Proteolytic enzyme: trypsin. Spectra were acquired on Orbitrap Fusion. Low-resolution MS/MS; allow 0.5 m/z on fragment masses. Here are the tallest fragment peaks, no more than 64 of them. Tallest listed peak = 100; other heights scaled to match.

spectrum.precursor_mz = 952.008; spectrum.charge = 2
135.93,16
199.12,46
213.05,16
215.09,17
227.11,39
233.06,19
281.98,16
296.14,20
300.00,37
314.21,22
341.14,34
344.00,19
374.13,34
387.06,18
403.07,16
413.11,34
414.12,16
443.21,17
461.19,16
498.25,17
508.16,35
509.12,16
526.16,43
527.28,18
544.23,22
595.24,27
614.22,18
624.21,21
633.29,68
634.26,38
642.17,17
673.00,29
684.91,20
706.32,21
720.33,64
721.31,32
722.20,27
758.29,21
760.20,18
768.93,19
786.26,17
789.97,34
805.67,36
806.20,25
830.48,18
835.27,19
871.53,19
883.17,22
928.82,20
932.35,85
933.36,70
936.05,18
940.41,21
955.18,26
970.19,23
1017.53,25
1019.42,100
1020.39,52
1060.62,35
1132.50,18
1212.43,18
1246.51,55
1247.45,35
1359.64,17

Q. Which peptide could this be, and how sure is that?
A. LLSETLNLSPDSPEFIK
Conf.: secure, 99%

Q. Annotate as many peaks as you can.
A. {"1019.42": "y9", "932.35": "y8", "633.29": "y5", "720.33": "y6", "1246.51": "y11", "1020.39": "y9 M+1", "199.12": "a2", "526.16": "b5-H2O", "227.11": "b2", "1247.45": "y11 M+1", "721.31": "y6 M+1", "544.23": "b5", "314.21": "b3", "624.21": "y11²⁺", "296.14": "b3-H2O", "835.27": "y7", "527.28": "b5-H2O M+1", "1132.50": "y10", "1359.64": "y12", "443.21": "b4"}